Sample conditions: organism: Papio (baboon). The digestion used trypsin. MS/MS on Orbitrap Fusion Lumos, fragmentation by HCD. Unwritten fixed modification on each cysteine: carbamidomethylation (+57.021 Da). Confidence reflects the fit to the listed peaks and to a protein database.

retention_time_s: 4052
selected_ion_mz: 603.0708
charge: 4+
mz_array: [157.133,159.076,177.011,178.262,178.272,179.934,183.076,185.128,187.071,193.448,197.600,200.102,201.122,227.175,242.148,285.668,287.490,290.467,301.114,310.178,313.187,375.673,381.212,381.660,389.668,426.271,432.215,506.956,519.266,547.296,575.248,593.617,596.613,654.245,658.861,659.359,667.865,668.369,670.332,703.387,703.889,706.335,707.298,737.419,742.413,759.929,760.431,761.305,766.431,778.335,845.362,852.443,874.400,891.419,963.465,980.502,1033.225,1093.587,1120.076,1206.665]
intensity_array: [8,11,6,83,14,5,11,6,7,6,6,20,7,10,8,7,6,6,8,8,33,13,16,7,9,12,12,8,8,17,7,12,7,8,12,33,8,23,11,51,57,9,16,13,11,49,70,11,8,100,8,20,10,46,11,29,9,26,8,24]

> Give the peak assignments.
ion	m/z
y2 +YK	310.178
y3 +A	381.212
y6 +KLD	737.419
y7 +D	852.443
y8 +Q	980.502
y9 +I	1093.587
y9++	547.296
y10 +L	1206.665
y11++ +Q	667.865
y12++ +A	703.387
y13++ +L	759.929
y13+++	506.956
b2 +GE	187.071
b6	707.298
b7 +A	778.335
b7++	389.668
b8 +L	891.419
y11-H2O++	658.861
y11-NH3++	659.359
b5-H2O	575.248
b7-NH3	761.305
b8-NH3	874.400
a2	159.076
AL-CO internal	157.133
AL internal	185.128
AQ internal	200.102
LL internal	227.175
QL internal	242.148
DNA internal	301.114
LAQ internal	313.187
LLAQ internal	426.271
y12++ isotope	703.889
y13++ isotope	760.431

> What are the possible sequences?
#1 GEYKDNALLAQLIQDKLDAYK: very strong

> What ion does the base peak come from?
You are looking at b7 at m/z 778.335, which corresponds to the first 7 residues (GEYKDNA), charge 1+.

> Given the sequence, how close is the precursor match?
A theoretical m/z of 603.0720 puts the error at -1.9 ppm.